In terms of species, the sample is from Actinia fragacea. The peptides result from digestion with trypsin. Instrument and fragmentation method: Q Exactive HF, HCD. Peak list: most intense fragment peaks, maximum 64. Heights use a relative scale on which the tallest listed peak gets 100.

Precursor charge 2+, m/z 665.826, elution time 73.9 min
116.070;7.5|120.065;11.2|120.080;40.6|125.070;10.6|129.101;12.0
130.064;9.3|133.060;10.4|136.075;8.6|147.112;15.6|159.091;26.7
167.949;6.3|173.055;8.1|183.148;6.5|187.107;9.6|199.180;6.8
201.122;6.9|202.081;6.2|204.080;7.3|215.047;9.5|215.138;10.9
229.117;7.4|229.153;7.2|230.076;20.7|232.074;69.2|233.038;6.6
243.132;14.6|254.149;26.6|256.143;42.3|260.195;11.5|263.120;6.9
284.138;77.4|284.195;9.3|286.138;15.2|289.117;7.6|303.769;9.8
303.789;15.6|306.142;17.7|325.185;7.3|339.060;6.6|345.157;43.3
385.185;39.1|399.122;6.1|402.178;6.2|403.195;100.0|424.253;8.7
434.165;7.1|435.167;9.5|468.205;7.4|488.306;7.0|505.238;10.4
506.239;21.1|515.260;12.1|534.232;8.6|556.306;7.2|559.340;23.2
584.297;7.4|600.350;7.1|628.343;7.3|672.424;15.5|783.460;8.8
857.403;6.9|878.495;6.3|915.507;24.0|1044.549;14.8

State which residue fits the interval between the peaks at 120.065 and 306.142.
Peak-to-peak difference 186.077; matches tryptophan (W), residue mass 186.079.

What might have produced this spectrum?
AC[+57.0215]IIGLDGGAPWT
Assignment confidence: 99%

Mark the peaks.
120.065 -> y1 +T, 306.142 -> y2 +W, 403.195 -> y3 +P, 232.074 -> b2 +AC[+57.0215], 345.157 -> b3 +I, 515.260 -> b5 +IG, 628.343 -> b6 +L, 857.403 -> b9 +DGG, 385.185 -> y3-H2O, 204.080 -> a2, 600.350 -> a6, 230.076 -> int(DGG), 284.195 -> int(IIG), 286.138 -> int(GLD), 159.091 -> immonium W

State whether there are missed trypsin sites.
No, none.